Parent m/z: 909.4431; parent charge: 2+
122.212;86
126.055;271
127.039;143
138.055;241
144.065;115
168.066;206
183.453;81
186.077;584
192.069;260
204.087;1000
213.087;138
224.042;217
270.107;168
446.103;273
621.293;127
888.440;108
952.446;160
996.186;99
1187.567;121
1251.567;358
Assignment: LAGPDIPAMPYAPTM(+15.99)EK 60%; alternatively another sequence or form 40%
Observed mass: 1816.872 Da
Assignments: 621.29 [y5], 888.44 [y8-CH4SO], 952.45 [y8], 1251.57 [y11]

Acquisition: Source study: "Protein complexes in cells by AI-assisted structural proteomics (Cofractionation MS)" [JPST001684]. The sample material stems from Bacillus subtilis subsp. subtilis str. 168. Digest: trypsin. Spectrometer: Q Exactive.